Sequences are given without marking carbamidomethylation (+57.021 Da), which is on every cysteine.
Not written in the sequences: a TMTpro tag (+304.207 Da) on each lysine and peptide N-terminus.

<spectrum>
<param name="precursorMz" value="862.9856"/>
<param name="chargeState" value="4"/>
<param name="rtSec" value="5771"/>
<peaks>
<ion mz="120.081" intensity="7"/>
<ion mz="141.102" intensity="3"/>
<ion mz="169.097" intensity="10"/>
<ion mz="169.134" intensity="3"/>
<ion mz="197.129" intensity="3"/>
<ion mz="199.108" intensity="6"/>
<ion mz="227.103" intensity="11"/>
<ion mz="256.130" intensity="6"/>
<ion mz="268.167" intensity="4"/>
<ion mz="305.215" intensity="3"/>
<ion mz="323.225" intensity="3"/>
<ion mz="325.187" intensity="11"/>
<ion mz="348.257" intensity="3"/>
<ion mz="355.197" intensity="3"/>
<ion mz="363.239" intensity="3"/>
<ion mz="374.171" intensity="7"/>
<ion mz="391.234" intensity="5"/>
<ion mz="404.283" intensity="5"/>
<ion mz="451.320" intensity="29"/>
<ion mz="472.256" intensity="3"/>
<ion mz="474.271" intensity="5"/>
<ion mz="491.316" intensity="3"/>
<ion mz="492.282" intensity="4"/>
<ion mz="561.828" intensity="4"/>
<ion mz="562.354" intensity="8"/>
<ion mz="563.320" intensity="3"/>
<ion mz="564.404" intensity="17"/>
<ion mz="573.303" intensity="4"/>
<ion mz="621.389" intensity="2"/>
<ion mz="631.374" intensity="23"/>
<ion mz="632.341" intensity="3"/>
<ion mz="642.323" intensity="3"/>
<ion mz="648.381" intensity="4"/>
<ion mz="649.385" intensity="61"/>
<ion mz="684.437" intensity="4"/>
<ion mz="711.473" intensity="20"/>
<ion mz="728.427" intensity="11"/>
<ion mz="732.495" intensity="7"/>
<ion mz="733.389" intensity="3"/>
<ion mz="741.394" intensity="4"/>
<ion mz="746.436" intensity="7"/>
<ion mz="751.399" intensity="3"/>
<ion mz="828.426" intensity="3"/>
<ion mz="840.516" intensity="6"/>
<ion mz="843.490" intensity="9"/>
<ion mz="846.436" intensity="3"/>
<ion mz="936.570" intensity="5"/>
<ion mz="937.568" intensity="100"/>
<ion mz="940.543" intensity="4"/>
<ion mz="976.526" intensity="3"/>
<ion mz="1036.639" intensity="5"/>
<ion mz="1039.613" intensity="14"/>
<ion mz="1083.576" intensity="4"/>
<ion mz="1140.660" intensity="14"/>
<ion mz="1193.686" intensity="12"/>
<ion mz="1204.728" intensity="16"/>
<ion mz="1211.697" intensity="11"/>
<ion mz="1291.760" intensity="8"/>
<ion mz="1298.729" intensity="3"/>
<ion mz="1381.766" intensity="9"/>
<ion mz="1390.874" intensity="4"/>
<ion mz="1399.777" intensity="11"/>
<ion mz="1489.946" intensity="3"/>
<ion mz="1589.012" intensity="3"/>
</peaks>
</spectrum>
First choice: VSASPPPVTASTPVQFTSVSPAVPEFLK, 0.99
Molecular formula: C147[13C]14H256N32[15N]4O46
Calculated monoisotopic mass: 3447.9151 Da
Matched intensity: 86%
Cleavages seen: 20 of 27
Residues whose order the peaks leave open: P13-V19, P21-A22
Ions assigned: y1 = 451.320; y2 = 564.404; y3 = 711.473; y4 = 840.516; y5 = 937.568; y6 = 1036.639; y8 = 1204.728; y9 = 1291.760; b1 = 404.283; b2 = 491.316; b3 = 562.354; b4 = 649.385; b5 = 746.436; b6 = 843.490; b7 = 940.543; b8 = 1039.613; b9 = 1140.660; b10 = 1211.697; b11 = 1298.729; b12 = 1399.777; b4-H2O = 631.374; b5-H2O = 728.427; b10-H2O = 1193.686; b12-H2O = 1381.766; a4 = 621.389; PA-CO internal = 141.102; PA internal = 169.097; PV-CO internal = 169.134; PV internal = 197.129; TP internal = 199.108; PE internal = 227.103; ASP internal = 256.130; PAV internal = 268.167; PVQ internal = 325.187; VSPA internal = 355.197; PEF internal = 374.171; PPPV internal = 391.234; PVQF internal = 472.256; PPPVT internal = 492.282; PPPVTA internal = 563.320; PVQFT internal = 573.303; immonium F = 120.081; cleaved tag = 305.215

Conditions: Organism(s): Rattus norvegicus. Conditions of this sample: material: hippocampus; time: aged (70 weeks old at start); tmt mix: ethanol gavage and water gavage rats; fraction: 10. Proteins were proteolysed with trypsin. Spectrometer: Q Exactive HF.